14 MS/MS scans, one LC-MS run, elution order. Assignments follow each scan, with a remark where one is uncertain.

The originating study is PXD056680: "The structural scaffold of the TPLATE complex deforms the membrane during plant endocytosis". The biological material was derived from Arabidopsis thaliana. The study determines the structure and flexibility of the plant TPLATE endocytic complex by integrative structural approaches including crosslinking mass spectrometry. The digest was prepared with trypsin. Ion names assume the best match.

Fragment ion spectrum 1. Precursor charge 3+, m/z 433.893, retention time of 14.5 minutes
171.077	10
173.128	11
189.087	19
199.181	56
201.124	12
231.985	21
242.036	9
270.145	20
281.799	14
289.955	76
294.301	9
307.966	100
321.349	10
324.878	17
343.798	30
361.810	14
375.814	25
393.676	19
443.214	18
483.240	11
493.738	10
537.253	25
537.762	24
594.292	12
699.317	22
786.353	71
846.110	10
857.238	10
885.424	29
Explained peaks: {"y6": 786.35, "a2": 199.18, "y7": 885.42, "y9++": 537.25, "y5": 699.32, "y6++": 393.68, "y7++": 443.21, "y3": 483.24, "y8++": 493.74}
Top candidate: IISTVSSENH(+57.02)R
Reliability: moderate, 70%

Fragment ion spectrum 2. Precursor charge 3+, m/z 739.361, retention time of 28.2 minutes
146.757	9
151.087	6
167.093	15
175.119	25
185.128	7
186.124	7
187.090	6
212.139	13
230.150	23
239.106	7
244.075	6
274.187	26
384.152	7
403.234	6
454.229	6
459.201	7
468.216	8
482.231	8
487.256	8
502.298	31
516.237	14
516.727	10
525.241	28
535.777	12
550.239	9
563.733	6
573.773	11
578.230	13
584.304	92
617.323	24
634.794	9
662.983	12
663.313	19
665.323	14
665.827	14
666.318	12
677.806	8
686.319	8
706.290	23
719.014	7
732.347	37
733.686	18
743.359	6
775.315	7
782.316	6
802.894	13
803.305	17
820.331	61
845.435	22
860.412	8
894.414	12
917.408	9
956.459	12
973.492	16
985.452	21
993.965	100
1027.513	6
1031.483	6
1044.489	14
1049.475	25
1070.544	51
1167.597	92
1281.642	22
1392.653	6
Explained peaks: {"y17++": 993.97, "y10++": 584.30, "y10": 1167.60, "y9": 1070.54, "y6": 732.35, "y4": 502.30, "b9++": 525.24, "y2": 274.19, "b9": 1049.48, "y1": 175.12, "y5": 617.32, "PGNDH(+57.02)Q internal": 706.29, "b2": 230.15, "y7": 845.44, "y11": 1281.64, "y17-NH3++": 985.45, "y17+++ isotope": 663.31, "precursor-NH3+++": 733.69, "y8": 973.49, "y18++": 1044.49, "b9-H2O++": 516.24, "PGNDH(+57.02) internal": 578.23, "b2-H2O": 212.14, "y9++": 535.78, "y17+++": 662.98, "y8-NH3": 956.46, "b10++": 573.77, "b9-NH3++": 516.73, "b8++": 468.22, "b12-NH3++": 677.81, "y8++": 487.26, "b12++": 686.32, "PGND internal": 384.15, "PQID internal": 454.23}
Top candidate: KTPGNDH(+57.02)QNPPQIDDVEVR
Reliability: moderate, 65%
Alternatives: KTPGND(+57.02)HQNPPQIDDVEVR [very low, 5%]
Positional isomers that this scan does not fully resolve.

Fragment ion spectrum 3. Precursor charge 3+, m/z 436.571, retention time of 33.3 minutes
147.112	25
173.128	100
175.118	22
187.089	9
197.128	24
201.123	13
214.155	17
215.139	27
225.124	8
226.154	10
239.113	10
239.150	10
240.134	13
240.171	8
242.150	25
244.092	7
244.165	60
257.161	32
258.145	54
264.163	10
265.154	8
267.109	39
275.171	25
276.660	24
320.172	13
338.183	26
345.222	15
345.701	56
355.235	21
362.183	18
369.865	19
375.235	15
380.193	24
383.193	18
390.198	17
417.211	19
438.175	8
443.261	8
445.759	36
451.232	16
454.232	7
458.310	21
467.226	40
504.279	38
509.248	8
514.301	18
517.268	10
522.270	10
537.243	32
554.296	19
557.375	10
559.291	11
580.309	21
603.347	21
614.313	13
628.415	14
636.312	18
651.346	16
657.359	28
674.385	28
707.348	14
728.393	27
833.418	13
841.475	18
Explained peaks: {"a2": 173.13, "y2-NH3": 258.15, "b4": 467.23, "y2-H2O": 257.16, "y6": 657.36, "y7": 728.39, "b3": 338.18, "y2": 275.17, "y1": 147.11, "IHE internal": 380.19, "b5": 580.31, "y10++": 554.30, "y10+++": 369.87, "AT(-18.01)LD internal": 383.19, "IHE-H2O internal": 362.18, "y8": 841.48, "y3": 390.20, "b6": 651.35, "HELA internal": 451.23, "b2": 201.12, "b3-H2O": 320.17, "b10++": 517.27, "y3-NH3++": 187.09}
Top candidate: SIHELAAT(-18.01)LDQK
Reliability: moderate, 80%
Alternatives: SIHELAATLD(-18.01)QK [very low, 5%]
Positional isomers that this scan does not fully resolve.

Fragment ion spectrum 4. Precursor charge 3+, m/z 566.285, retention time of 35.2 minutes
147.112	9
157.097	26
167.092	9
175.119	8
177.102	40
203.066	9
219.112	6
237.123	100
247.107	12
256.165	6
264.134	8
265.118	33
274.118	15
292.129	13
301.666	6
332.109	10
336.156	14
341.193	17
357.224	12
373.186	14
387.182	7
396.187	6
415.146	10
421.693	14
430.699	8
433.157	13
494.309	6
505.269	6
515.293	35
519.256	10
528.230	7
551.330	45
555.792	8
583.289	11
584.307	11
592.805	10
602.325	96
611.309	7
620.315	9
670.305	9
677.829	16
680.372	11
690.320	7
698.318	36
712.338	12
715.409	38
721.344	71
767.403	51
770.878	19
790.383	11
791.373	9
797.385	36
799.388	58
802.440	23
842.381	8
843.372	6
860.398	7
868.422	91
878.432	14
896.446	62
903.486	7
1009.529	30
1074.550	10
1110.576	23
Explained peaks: {"y12++": 721.34, "y7": 896.45, "y14++": 799.39, "y6": 767.40, "y4": 551.33, "y8": 1009.53, "b2": 157.10, "y9": 1110.58, "y13++": 770.88, "y2": 341.19, "y11++": 677.83, "y7-H2O": 878.43, "SDET internal": 433.16, "y12-H2O++": 712.34, "y5": 680.37, "y14-H2O++": 790.38, "SDE internal": 332.11, "y1": 147.11, "y10++": 620.32, "b7-H2O": 670.31, "y9++": 555.79, "y10-H2O++": 611.31, "b3": 256.17, "y8++": 505.27}
Top candidate: VGVSDETLESEPLH(+57.02)K
Reliability: high, 90%
Cleavages seen: 13 of 14

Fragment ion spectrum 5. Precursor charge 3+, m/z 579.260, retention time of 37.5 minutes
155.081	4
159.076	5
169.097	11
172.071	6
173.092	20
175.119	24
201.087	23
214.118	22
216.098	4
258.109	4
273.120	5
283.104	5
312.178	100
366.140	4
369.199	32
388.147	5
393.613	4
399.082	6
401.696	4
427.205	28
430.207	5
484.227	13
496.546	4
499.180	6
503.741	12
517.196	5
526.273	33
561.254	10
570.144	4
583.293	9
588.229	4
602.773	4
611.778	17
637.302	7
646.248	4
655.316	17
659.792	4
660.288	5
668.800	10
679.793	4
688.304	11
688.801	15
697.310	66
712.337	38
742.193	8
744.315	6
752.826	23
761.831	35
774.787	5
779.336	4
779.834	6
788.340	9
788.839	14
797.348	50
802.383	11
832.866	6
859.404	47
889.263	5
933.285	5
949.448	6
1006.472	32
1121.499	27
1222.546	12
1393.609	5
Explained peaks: {"y2": 312.18, "y11++": 697.31, "y13++": 797.35, "y6": 859.40, "y5": 712.34, "y12++": 761.83, "y4": 526.27, "y7": 1006.47, "y3": 427.21, "y8": 1121.50, "y1": 175.12, "AE internal": 201.09, "y12-H2O++": 752.83, "b3": 214.12, "AE-CO internal": 173.09, "y9++": 611.78, "y11-NH3++": 688.80, "y13-NH3++": 788.84, "y7++": 503.74, "y9": 1222.55, "y11-H2O++": 688.30, "y10++": 668.80, "y8++": 561.25, "y13-H2O++": 788.34, "GN internal": 172.07, "y14++": 832.87, "GNTD internal": 388.15, "y6++": 430.21, "y11": 1393.61, "GNT internal": 273.12, "y10-NH3++": 660.29, "y9-H2O++": 602.77, "NT internal": 216.10, "y10-H2O++": 659.79, "AEG internal": 258.11}
Top candidate: AAAEGNTDFFE(+57.02)VDHR
Reliability: very low, 35%
Alternatives: AAAEGNTDFFEVDH(+57.02)R [very low, 20%]; AAAEGNTDFFEVD(+57.02)HR [very low, 5%]
Positional isomers that this scan does not fully resolve.

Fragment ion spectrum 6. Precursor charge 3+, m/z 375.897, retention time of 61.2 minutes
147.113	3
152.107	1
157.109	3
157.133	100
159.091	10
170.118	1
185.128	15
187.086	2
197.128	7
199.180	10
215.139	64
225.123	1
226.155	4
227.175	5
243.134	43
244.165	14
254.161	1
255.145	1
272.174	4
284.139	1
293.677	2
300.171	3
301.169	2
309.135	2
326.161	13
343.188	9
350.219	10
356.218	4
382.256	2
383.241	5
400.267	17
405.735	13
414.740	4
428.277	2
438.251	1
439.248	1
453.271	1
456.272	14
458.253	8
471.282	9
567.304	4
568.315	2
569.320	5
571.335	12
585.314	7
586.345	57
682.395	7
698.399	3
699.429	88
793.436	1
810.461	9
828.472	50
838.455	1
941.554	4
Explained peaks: {"a2": 157.13, "y5": 699.43, "LE-CO internal": 215.14, "y4": 586.35, "y6": 828.47, "LE internal": 243.13, "y3": 400.27, "b2": 185.13, "y2": 244.17, "LWR internal": 456.27, "y6-H2O++": 405.74, "imm. W": 159.09, "IL-CO internal": 199.18, "y5++": 350.22, "WR internal": 343.19, "y6-H2O": 810.46, "y7++": 471.28, "ELWR internal": 585.31, "y4-NH3": 569.32, "y3-NH3": 383.24, "IL internal": 227.18, "LW-CO internal": 272.17, "y6++": 414.74, "y7": 941.55, "ILE internal": 356.22, "y2-H2O": 226.16, "LW internal": 300.17, "y1": 147.11, "y3-H2O": 382.26, "y4++": 293.68, "RP internal": 254.16, "LE-H2O internal": 225.12}
Top candidate: AILELWRPK
Reliability: very high, 99%
Cleavages seen: 7 of 8

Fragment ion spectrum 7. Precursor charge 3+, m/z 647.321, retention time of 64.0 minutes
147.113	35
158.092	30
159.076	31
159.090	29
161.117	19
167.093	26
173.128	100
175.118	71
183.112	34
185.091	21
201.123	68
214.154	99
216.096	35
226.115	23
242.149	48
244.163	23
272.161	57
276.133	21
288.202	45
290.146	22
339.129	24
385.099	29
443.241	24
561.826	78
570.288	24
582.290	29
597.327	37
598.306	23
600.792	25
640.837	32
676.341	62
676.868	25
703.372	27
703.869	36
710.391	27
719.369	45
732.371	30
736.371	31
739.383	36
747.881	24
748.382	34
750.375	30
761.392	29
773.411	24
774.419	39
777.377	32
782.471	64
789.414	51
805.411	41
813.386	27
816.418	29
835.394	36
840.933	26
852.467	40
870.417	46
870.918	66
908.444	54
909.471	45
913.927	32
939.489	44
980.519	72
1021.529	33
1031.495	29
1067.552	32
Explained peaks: {"a2": 173.13, "y1": 175.12, "b2": 201.12, "y16++ isotope": 870.92, "b3": 272.16, "y16++": 870.42, "y8": 939.49, "y7": 852.47, "b2-H2O": 183.11, "y17++": 913.93, "y11++": 640.84, "y14++": 777.38, "y9": 1067.55, "y1-NH3": 158.09, "y5": 710.39, "a3": 244.16, "y2": 290.15}
Top candidate: LSADSDANVQSAAH(+57.02)LLDR
Reliability: moderate, 70%

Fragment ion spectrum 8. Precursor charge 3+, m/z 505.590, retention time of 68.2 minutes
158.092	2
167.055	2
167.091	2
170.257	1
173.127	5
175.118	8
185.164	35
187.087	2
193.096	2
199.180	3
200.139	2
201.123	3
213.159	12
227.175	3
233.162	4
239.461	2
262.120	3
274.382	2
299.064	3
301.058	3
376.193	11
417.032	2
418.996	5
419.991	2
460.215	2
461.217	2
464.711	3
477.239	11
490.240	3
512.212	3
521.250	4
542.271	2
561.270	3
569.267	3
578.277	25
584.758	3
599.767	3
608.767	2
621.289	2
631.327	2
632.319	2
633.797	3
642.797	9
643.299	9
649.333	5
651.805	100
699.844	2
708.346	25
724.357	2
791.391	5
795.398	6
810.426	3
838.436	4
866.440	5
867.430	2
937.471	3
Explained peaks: {"y12++": 651.81, "a2": 185.16, "y13++": 708.35, "y11++": 578.28, "b2": 213.16, "y3": 376.19, "y4": 477.24, "y12-NH3++": 643.30, "y12-H2O++": 642.80, "y1": 175.12, "b7": 795.40, "b8": 866.44, "y8": 791.39, "y6": 649.33, "a8": 838.44, "y10++": 521.25, "y11-H2O++": 569.27, "FNLD(+21.98) internal": 512.21, "b9": 937.47, "FN internal": 262.12, "y9++": 464.71, "y5-NH3": 561.27, "b6": 724.36, "y13-NH3++": 699.84, "y4-NH3": 460.22, "y1-NH3": 158.09}
Top candidate: VLFNLDAAATTSNR + a sodium ion in place of a proton (+21.982 Da) (site open)
Reliability: high, 90%

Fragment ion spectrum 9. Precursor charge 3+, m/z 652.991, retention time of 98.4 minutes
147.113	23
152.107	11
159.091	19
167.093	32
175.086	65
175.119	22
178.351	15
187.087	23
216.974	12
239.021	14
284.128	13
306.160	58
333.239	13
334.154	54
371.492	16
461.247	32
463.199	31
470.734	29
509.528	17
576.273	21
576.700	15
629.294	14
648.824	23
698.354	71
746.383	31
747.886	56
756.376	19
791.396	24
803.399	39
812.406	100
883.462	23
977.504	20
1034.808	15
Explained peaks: {"y14++": 812.41, "y12++": 698.35, "a2": 306.16, "y13++": 747.89, "b2": 334.15, "y14-H2O++": 803.40, "y4": 461.25, "b3": 463.20, "y7": 746.38, "y8++": 470.73, "y11++": 648.82, "y1": 175.12, "y5": 576.27, "imm. W": 159.09}
Top candidate: FWEVVNLEH(+57.02)GIDQTGR
Reliability: low, 60%
Alternatives: FWEVVNLEHGID(+57.02)QTGR [very low, 5%]
Positional isomers that this scan does not fully resolve.

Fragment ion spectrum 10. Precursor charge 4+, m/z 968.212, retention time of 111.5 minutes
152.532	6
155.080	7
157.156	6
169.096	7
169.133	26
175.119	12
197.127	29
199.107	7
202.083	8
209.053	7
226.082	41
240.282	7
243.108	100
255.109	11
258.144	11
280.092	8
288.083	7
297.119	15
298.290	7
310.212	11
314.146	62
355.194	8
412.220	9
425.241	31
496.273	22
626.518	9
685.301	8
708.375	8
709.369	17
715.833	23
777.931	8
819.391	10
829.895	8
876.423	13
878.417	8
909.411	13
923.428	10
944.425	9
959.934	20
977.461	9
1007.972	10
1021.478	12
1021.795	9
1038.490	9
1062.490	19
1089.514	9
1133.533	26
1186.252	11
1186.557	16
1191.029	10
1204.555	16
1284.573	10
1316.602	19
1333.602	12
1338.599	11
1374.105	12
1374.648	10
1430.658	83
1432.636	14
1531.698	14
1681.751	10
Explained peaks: {"b2": 243.11, "y13": 1430.66, "b3": 314.15, "b2-NH3": 226.08, "PV internal": 197.13, "PV-CO internal": 169.13, "y10": 1133.53, "y13++": 715.83, "PVLDA internal": 496.27, "y12-NH3": 1316.60, "y9": 1062.49, "y11": 1204.56, "y11-H2O": 1186.56, "b3-NH3": 297.12, "y7": 876.42, "y12": 1333.60, "y2-H2O": 258.14, "PVL internal": 310.21, "b33-NH3++": 1681.75, "y23++": 1191.03, "SNLP internal": 412.22, "SN internal": 202.08, "AP internal": 169.10}
Top candidate: NQAPVLDAPFANHLGNGYSASSNLPEAAADEEKVDEK at M+1
Reliability: low, 50%
Alternatives: NQAPVLDAPFANHLGN(+0.98)GYSASSNLPEAAADEEKVDEK [very low, 20%]; NQAPVLDAPFANHLGNGYSASSN(+0.98)LPEAAADEEKVDEK [very low, 5%]; NQAPVLDAPFAN(+0.98)HLGNGYSASSNLPEAAADEEKVDEK [very low, 5%]

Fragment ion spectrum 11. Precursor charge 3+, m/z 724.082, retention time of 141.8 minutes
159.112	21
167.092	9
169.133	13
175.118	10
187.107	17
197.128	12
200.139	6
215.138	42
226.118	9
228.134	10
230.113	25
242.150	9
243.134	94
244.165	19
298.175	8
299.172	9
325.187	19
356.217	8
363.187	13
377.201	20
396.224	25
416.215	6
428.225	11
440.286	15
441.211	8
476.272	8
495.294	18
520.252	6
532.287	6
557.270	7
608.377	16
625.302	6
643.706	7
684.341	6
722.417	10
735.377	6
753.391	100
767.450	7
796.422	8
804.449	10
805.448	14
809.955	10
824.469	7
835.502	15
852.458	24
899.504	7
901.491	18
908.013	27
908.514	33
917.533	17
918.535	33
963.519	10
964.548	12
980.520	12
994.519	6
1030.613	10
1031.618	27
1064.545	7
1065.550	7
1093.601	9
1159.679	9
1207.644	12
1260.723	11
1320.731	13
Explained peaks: {"y6": 753.39, "b2": 243.13, "a2": 215.14, "y16++ isotope": 908.51, "y16++": 908.01, "PVQA internal": 396.22, "y7": 852.46, "y6++": 377.20, "PVQ internal": 325.19, "PVQAV internal": 495.29, "PVQAVL internal": 608.38, "VLNL internal": 440.29, "PV-CO internal": 169.13, "y11": 1320.73, "y8": 980.52, "y10": 1207.64, "PV internal": 197.13, "y17++": 964.55, "y3": 428.23, "y14++": 809.96, "VQ internal": 228.13, "LQ internal": 242.15, "y9": 1093.60, "VQA internal": 299.17, "b3": 356.22, "y16-NH3++": 899.50, "y4": 557.27, "y6-H2O": 735.38, "PVEH(+57.02) internal": 520.25, "VQ-CO internal": 200.14}
Top candidate: LELPVQAVLNLQVPVEH(+57.02)SK
Reliability: moderate, 70%

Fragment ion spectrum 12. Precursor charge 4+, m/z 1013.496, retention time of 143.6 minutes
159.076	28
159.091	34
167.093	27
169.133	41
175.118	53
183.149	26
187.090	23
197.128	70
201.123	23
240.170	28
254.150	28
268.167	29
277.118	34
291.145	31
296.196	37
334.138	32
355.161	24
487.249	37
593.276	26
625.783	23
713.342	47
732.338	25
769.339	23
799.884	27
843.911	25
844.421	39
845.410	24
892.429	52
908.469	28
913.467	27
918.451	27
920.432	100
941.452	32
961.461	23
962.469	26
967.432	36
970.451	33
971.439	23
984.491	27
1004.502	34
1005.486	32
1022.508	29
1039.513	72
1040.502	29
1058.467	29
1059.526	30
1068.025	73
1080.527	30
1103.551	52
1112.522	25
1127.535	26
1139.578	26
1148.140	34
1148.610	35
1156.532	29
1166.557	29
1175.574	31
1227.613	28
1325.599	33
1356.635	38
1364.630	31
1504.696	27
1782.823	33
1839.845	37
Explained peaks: {"y15++": 920.43, "y18++": 1068.03, "y19++": 1103.55, "b6": 713.34, "b13": 1356.64, "PVV internal": 296.20, "b4": 487.25, "y15": 1839.85, "b2": 277.12, "y18-NH3++": 1059.53, "y9": 1156.53, "APV internal": 268.17, "b12": 1227.61, "b8": 913.47, "b9": 984.49, "y8": 971.44, "y3-NH3++": 187.09, "y16-NH3++": 961.46}
Top candidate: FELPPETVAAGDEFAASLAPVVPESEQLK(+57.02)EEPEPENK
Reliability: very low, 10%
Alternatives: FELPPETVAAGDEFAASLAPVVPESE(+57.02)QLKEEPEPENK [very low, 5%]; FELPPETVAAGDEFAASLAPVVPE(+57.02)SEQLKEEPEPENK [very low, 5%]; FELPPETVAAGDEFAASLAPVVPESEQLKE(+57.02)EPEPENK [very low, 5%]
Positional isomers that this scan does not fully resolve.

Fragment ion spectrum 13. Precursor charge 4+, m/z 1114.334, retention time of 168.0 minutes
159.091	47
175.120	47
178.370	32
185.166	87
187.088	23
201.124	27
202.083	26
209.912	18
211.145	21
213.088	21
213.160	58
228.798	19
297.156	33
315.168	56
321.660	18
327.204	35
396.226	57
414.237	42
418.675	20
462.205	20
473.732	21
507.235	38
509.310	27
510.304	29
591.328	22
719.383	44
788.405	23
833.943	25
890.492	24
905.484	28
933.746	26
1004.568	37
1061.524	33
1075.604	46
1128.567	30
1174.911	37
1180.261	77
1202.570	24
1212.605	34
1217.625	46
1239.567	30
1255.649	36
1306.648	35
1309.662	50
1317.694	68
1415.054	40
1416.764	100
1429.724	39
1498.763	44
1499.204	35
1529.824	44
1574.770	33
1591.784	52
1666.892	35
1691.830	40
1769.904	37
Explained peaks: {"y13": 1416.76, "a2": 185.17, "y12": 1317.69, "b2": 213.16, "b4-H2O": 396.23, "NSI internal": 315.17, "y35+++": 1309.66, "y1": 175.12, "y33+++": 1217.63, "y10": 1075.60, "y14": 1529.82, "y6": 719.38, "b4": 414.24, "y25++": 1429.72, "y4": 507.24, "y9": 1004.57, "y15": 1666.89, "y23-NH3++": 1306.65, "b3": 327.20, "b33+++": 1212.61, "NSI-H2O internal": 297.16, "b20-NH3++": 1061.52, "y8": 905.48, "b5-H2O": 509.31, "SI internal": 201.12, "NS internal": 202.08, "y15++": 833.94, "y16++": 890.49}
Top candidate: LVNSIYILGVTVADHDNSINVFEC(+57.02)IHIVNQAVSVIVTAC(+57.02)R at M+1
Reliability: moderate, 70%
Alternatives: LVNSIYILGVTVADHDN(+0.98)SINVFEC(+57.02)IHIVNQAVSVIVTAC(+57.02)R [very low, 10%]; LVNSIYILGVTVADHDNSIN(+0.98)VFEC(+57.02)IHIVNQAVSVIVTAC(+57.02)R [very low, 10%]
Protein: (thale cress) hypothetical protein (AXX17_At5g56720, A0A178UDG0); Taxon: Arabidopsis thaliana

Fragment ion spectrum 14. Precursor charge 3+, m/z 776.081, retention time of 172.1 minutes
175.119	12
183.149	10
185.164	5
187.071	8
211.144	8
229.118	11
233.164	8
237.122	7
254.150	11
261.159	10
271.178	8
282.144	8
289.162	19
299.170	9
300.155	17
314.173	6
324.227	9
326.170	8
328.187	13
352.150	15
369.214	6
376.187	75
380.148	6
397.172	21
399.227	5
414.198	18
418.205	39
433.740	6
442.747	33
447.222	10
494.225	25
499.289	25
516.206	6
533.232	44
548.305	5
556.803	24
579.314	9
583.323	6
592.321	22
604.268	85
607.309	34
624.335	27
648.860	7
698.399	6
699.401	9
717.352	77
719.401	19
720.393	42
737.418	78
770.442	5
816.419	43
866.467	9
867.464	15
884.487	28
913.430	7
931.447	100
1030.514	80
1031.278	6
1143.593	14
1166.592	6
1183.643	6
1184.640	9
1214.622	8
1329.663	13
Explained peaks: -
Top candidate: unknown